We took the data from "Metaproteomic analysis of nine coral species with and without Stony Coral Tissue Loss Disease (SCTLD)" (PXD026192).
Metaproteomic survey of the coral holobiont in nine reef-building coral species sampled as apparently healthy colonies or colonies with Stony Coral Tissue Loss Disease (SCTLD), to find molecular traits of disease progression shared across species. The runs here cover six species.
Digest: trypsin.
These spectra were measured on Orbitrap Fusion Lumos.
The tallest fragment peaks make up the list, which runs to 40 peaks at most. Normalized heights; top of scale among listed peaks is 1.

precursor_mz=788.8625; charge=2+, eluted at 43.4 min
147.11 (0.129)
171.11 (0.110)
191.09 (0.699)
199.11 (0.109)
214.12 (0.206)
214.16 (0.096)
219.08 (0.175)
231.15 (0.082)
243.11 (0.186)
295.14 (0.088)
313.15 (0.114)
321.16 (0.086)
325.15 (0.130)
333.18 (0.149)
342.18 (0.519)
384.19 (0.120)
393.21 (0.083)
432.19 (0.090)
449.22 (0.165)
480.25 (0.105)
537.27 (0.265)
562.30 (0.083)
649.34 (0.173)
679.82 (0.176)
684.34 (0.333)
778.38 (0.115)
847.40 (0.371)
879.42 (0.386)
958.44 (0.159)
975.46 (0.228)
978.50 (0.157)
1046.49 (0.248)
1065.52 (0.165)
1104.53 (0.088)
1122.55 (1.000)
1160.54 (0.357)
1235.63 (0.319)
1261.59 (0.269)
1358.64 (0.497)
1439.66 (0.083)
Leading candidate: M(ox)APTNAQYFGFGEK, almost certain, 99%
Modified residues: oxidation on M1
Molecular formula: C71H101N17O22S
Share of listed intensity explained: 53%
Bond coverage: 11 of 13
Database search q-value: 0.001
Observed mass: 1575.710 Da
Stretches of unproven order: M1-A2, G12-E13
Peak identities:
y1: 147.11
internal PT-CO: 171.11
a2: 191.09
internal PT: 199.11
b2: 219.08
internal PTN-H2O: 295.14
internal PTN: 313.15
y3: 333.18
internal APTN: 384.19
y4: 480.25
y5: 537.27
y12 2+: 679.82
y6: 684.34
y7: 847.40
y8-NH3: 958.44
y8: 975.46
y9: 1046.49
y10: 1160.54
y11: 1261.59
y12: 1358.64